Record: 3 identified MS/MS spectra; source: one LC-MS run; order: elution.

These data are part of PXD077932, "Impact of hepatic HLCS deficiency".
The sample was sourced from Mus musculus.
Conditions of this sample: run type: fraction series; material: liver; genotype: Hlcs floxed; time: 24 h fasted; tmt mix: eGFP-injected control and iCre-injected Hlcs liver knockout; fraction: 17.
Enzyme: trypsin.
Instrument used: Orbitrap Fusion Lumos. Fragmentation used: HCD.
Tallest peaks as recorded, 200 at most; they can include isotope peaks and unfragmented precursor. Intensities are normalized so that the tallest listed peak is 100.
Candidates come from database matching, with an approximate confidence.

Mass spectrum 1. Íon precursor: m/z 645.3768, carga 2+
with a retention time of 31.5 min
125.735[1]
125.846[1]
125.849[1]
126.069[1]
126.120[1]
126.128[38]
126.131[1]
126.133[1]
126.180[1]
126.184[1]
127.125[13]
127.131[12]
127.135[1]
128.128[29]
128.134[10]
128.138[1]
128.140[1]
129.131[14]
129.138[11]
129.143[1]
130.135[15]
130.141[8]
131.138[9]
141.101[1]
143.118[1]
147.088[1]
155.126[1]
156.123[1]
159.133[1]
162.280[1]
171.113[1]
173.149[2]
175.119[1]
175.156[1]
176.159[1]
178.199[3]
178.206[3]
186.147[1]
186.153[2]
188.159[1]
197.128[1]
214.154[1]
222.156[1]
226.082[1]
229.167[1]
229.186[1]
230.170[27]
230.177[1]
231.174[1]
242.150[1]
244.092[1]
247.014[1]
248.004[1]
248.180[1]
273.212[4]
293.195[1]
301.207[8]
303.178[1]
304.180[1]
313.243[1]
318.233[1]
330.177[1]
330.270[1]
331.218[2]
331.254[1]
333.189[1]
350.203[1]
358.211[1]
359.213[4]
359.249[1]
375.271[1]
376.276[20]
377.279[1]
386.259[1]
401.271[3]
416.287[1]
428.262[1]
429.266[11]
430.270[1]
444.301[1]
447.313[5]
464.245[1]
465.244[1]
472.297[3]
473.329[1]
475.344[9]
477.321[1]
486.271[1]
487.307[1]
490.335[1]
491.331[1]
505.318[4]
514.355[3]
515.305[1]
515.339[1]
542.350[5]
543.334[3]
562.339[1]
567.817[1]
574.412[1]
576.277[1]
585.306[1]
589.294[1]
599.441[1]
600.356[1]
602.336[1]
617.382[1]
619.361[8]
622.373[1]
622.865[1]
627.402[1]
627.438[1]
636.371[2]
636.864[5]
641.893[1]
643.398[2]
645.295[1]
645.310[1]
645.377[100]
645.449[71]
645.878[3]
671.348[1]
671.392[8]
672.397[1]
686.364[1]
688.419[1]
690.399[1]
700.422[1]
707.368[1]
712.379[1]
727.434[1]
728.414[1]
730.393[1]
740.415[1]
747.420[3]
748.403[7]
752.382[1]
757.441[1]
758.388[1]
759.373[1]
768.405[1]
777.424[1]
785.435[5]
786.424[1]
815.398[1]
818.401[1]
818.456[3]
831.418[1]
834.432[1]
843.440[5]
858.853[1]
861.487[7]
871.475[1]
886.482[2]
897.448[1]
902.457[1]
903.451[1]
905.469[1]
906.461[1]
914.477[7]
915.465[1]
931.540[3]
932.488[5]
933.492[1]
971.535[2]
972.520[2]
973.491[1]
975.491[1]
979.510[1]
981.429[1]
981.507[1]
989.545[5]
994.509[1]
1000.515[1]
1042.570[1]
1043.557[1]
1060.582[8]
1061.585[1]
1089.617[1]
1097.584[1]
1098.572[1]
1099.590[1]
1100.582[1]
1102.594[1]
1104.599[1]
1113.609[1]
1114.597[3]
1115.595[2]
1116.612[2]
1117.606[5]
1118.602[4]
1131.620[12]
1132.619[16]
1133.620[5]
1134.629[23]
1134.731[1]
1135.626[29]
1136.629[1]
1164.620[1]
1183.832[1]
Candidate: (tmt)-ELAGQDAK(tmt)
Chance of being right: 95%
Alternatives: -
Mass error: -0.2 ppm
Fragment annotation: 126.120 reporter ion, 126.128 reporter ion, 126.131 reporter ion, 126.133 reporter ion, 127.125 reporter ion, 127.131 reporter ion, 127.135 reporter ion, 128.128 reporter ion, 128.134 reporter ion, 128.138 reporter ion, 128.140 reporter ion, 129.131 reporter ion, 129.138 reporter ion, 129.143 reporter ion, 130.135 reporter ion, 130.141 reporter ion, 131.138 reporter ion, 230.170 whole tag, 231.174 whole tag+i, 242.150 int LAG, 331.218 a1, 359.213 b1, 359.249 y1-NH3, 376.276 y1, 377.279 y1+i, 444.301 a2, 447.313 y2, 472.297 b2, 515.339 a3, 543.334 b3, 562.339 y3, 600.356 b4, 636.371 precursor-H2O^2, 636.864 precursor-NH3^2, 645.377 precursor^2, 645.878 precursor^2+i, 690.399 y4, 700.422 a5, 728.414 b5, 730.393 y5-NH3, 747.420 y5, 818.456 y6, 843.440 b6, 886.482 a7, 897.448 b7-NH3, 914.477 b7, 931.540 y7
Likely interfering peptide: (tmt)-AQLENEK(tmt) [z=2] - 429.266 b2, 505.318 y2, 542.350 b3, 619.361 y3, 671.392 b4, 748.403 y4, 785.435 b5, 861.487 y5, 989.545 y6

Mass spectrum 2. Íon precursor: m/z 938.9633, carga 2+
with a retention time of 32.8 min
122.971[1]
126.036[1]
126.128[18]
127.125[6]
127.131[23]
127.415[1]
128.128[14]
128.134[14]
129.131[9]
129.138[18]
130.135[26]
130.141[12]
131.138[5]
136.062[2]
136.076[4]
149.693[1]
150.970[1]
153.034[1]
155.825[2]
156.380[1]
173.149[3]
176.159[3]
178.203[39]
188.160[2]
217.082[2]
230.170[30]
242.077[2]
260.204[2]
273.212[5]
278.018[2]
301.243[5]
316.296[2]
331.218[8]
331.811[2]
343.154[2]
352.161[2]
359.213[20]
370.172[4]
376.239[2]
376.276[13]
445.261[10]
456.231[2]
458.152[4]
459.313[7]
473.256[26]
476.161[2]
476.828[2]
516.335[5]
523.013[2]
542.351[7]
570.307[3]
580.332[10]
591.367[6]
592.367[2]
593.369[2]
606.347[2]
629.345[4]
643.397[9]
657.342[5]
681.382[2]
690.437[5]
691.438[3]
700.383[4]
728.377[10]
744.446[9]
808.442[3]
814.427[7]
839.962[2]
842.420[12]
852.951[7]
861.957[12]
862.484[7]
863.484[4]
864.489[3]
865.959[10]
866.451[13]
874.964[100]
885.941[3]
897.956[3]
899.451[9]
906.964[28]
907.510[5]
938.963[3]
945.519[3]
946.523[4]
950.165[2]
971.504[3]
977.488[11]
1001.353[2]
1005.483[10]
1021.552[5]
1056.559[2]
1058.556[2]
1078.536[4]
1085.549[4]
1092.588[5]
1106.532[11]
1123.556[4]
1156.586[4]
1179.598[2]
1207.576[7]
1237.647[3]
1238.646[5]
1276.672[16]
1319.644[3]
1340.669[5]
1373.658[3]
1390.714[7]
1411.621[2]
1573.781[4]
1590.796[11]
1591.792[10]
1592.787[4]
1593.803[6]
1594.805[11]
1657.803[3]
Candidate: (tmt)-ENPSANYTTM(ox)M(ox)K(tmt)
Chance of being right: 99%
Alternatives: -
Mass error: +0.4 ppm
Fragment annotation: 126.128 reporter ion, 127.125 reporter ion, 127.131 reporter ion, 128.128 reporter ion, 128.134 reporter ion, 129.131 reporter ion, 129.138 reporter ion, 130.135 reporter ion, 130.141 reporter ion, 131.138 reporter ion, 136.076 imm(Y), 230.170 whole tag, 331.218 a1, 359.213 b1, 370.172 int NPSA, 376.276 y1, 445.261 a2, 456.231 b2-NH3, 459.313 y2-CH4SO, 473.256 b2, 570.307 b3, 606.347 y3-CH4SO, 629.345 a4, 657.342 b4, 700.383 a5, 728.377 b5, 808.442 y5-CH4SO, 814.427 a6, 842.420 b6, 906.964 precursor-CH4SO^2, 938.963 precursor^2, 971.504 y6-CH4SO, 977.488 a7, 1005.483 b7, 1078.536 a8, 1085.549 y7-CH4SO, 1106.532 b8, 1156.586 y8-CH4SO, 1207.576 b9, 1340.669 y10-CH4SO

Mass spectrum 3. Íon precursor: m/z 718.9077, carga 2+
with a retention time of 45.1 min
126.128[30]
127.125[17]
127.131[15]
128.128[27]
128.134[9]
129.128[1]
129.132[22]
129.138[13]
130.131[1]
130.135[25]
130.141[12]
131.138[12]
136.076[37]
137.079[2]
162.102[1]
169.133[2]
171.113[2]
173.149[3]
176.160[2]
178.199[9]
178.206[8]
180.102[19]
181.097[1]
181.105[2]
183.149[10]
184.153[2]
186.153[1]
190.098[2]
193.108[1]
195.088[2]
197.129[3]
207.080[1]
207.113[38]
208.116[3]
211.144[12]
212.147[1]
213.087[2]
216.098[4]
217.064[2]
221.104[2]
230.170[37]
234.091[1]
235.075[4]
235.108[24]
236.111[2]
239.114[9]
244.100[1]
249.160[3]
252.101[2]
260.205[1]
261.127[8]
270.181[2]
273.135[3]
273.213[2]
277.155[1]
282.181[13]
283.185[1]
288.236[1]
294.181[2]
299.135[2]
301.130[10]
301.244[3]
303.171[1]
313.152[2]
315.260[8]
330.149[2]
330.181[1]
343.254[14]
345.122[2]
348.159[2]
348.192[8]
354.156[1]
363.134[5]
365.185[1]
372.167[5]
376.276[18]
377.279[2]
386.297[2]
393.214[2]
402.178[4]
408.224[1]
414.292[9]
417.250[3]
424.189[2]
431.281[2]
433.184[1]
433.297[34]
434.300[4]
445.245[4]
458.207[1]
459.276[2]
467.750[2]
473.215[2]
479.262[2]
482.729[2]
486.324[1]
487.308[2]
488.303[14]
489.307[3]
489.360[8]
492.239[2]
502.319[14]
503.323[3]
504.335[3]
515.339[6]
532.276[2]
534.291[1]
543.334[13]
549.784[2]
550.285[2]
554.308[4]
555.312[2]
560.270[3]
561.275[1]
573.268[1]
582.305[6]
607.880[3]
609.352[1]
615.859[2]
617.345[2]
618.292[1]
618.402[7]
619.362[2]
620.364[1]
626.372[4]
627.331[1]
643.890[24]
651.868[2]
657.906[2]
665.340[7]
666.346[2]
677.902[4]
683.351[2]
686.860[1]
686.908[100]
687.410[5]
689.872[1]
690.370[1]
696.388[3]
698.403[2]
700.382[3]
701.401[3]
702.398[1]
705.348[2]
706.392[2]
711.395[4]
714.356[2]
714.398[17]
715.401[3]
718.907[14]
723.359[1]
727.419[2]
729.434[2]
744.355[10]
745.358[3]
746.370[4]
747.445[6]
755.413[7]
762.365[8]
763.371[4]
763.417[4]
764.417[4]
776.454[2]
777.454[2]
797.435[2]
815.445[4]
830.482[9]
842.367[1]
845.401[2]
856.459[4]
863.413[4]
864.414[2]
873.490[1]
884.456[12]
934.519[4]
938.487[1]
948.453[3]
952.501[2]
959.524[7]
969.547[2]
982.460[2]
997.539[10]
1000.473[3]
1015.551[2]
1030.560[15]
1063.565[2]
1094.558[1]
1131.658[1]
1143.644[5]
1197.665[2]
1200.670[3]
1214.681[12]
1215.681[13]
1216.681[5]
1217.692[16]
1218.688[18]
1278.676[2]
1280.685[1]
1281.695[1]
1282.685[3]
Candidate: (tmt)-LAEM(ox)EEIK(tmt)
Chance of being right: 90%
Alternatives: -
Mass error: +0.7 ppm
Fragment annotation: 126.128 reporter ion, 127.125 reporter ion, 127.131 reporter ion, 128.128 reporter ion, 128.134 reporter ion, 129.128 reporter ion, 129.132 reporter ion, 129.138 reporter ion, 130.131 reporter ion, 130.135 reporter ion, 130.141 reporter ion, 131.138 reporter ion, 230.170 whole tag, 315.260 a1, 343.254 b1, 376.276 y1, 377.279 y1+i, 386.297 a2, 414.292 b2, 489.360 y2, 515.339 a3, 543.334 b3, 618.402 y3, 626.372 b4-CH4SO, 686.908 precursor-CH4SO^2, 687.410 precursor-CH4SO^2+i, 718.907 precursor^2, 729.434 y4-H2O, 747.445 y4, 755.413 b5-CH4SO, 830.482 y5-CH4SO, 884.456 b6-CH4SO, 948.453 b6, 959.524 y6-CH4SO, 997.539 b7-CH4SO, 1030.560 y7-CH4SO, 1094.558 y7